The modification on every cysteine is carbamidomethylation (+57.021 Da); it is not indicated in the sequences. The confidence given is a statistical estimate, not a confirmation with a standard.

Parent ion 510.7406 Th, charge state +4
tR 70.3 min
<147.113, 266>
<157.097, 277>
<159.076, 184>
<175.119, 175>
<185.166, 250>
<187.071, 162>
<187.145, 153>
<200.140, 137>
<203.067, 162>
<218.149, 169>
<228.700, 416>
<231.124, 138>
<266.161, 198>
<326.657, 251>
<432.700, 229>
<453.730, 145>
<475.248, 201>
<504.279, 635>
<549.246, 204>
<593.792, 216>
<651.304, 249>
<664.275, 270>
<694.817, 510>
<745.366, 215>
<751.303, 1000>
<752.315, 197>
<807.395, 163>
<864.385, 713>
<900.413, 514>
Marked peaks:
| m/z | ion |
|---|---|
| 147.113 | y1 +K |
| 218.149 | y2 +A |
| 475.248 | y4 +EQ |
| 900.413 | y7 +DYF |
| 593.792 | y10 2+ +SAK |
| 651.304 | y11 2+ +D |
| 694.817 | y12 2+ +S |
| 266.161 | b2 +KH |
| 326.657 | b6 2+ |
| 200.140 | y2-H2O |
What it could be:
#1 KHGEEASDSAKDYFEQAK, 0.90
Modifications: none
Elemental formula: C87H130N24O33
Theoretical neutral mass: 2038.9232 Da
Explained intensity: 32%
Species: Caenorhabditis elegans
Measured neutral mass: 2038.933 Da

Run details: The sample under study is from Caenorhabditis elegans. Proteolysis was carried out with trypsin. MS instrument: Q Exactive HF | fragmentation: HCD.